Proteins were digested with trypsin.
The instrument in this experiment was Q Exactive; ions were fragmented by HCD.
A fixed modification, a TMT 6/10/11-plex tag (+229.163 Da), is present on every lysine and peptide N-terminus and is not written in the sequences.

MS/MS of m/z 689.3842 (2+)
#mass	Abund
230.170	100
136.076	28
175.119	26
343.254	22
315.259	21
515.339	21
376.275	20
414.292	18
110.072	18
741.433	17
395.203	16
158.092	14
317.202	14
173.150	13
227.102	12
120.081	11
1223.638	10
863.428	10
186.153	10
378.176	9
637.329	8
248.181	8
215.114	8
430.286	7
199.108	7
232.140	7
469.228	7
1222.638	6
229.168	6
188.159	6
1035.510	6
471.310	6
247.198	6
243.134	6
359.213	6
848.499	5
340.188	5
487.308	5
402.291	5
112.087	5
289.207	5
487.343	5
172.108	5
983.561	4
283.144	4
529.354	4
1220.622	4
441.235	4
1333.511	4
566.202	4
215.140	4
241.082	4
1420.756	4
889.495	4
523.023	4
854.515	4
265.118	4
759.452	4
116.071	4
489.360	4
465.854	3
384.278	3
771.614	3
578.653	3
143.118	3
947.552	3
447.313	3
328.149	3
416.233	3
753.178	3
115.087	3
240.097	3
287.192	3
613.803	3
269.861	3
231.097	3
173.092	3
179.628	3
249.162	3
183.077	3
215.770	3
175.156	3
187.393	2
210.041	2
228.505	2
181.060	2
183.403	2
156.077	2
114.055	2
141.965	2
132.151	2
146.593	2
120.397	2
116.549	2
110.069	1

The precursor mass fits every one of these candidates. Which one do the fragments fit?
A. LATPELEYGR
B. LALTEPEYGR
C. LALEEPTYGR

LATPELEYGR, listed as A. Per candidate, the matched b and y ions number 12 for A, 8 for B and 7 for C.

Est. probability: 99%
Labelled peaks: 175.119: y1; 232.140: y2; 395.203: y3; 637.329: y5; 863.428: y7; 1035.510: y9; 343.254: b1; 414.292: b2; 515.339: b3; 741.433: b5; 854.515: b6; 983.561: b7; 158.092: y1-NH3; 215.114: y2-NH3; 378.176: y3-NH3; 315.259: a1; 487.343: a3; 328.149: int TPE; 340.188: int PEL; 441.235: int TPEL; 469.228: int PELE; 112.087: R-NH3 immonium; 136.076: Y immonium; 230.170: cleaved tag